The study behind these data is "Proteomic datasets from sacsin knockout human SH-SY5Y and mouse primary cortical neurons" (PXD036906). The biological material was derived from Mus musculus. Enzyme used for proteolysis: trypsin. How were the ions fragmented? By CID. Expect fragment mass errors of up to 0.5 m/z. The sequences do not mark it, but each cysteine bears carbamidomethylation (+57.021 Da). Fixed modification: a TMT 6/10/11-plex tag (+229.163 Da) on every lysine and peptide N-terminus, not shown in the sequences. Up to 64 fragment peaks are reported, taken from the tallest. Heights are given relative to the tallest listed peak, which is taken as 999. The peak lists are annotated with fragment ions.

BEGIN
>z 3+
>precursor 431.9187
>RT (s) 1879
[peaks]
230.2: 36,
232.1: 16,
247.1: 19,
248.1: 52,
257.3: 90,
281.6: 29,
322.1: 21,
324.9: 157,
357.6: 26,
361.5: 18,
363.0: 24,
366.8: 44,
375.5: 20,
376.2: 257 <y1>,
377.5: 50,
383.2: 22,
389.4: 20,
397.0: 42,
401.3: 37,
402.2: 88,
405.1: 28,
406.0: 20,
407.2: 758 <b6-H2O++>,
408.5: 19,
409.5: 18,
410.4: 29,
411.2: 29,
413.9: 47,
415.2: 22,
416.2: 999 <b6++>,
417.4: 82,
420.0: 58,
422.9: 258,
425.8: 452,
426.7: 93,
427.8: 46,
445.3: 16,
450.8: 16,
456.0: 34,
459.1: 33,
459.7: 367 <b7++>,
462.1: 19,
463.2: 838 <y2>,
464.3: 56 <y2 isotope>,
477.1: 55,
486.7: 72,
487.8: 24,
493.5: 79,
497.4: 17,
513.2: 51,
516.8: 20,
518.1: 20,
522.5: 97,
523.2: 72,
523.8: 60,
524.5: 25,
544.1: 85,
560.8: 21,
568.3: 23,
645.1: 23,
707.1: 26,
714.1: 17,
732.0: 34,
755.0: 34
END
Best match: QSAESVSK [98%]
PTMs: only the fixed ones; Precursor error: +0.1 ppm; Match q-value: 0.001; Protein match: Mitochondrial import inner membrane translocase subunit TIM44 (Timm44, O35857); Residues: 158-165; Taxon: Mus musculus; Residues whose order the peaks leave open: Q1-V6